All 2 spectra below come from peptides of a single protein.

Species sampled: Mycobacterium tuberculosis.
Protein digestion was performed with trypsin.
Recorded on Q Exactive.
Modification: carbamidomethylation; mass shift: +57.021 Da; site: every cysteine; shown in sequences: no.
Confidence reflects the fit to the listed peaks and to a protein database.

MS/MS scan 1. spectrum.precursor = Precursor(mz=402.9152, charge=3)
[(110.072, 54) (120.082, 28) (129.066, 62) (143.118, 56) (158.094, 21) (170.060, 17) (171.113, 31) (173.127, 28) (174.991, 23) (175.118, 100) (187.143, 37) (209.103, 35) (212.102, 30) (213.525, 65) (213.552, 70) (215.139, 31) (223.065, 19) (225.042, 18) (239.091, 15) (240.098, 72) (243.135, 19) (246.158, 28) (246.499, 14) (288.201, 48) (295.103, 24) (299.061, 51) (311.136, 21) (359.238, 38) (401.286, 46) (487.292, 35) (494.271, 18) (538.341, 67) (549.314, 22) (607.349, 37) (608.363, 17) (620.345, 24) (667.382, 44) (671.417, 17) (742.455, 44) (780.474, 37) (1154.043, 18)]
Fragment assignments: 175.118: y1; 246.158: y2; 359.238: y3; 487.292: y4; 671.417: y6; 742.455: y7; 215.139: b2; 607.349: b6; 158.094: y1-NH3; 187.143: a2; 110.072: Imm-H
ID: ITLHAALQLAR
Match probability: 99%
Further peaks fit a co-eluting peptide: EQAVLEHLLR, 3+, precursor 403.23. Ions: 288.201: y2; 401.286: y3; 538.341: y4; 667.382: y5; 780.474: y6

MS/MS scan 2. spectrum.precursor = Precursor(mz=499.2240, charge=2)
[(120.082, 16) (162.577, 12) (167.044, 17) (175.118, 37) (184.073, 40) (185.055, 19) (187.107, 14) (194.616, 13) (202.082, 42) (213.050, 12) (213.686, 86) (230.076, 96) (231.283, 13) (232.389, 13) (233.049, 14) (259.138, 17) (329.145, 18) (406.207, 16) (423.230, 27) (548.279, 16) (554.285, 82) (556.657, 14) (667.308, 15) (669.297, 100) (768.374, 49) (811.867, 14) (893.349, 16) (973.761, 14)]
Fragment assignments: 175.118: y1; 423.230: y3; 554.285: y4; 669.297: y5; 768.374: y6; 230.076: b2; 329.145: b3; 259.138: y2-NH3; 406.207: y3-NH3; 213.050: b2-NH3; 202.082: a2; 120.082: Imm-F
ID: NDVDMFTR
Match probability: 99%

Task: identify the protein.
Probable acetyl-CoA acetyltransferase (fadA4, P9WG69).

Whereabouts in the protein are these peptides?
NDVDMFTR (165-172), ITLHAALQLAR (358-368).

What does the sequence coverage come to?
The peptides include 19 of the 393 residues of the protein (5%).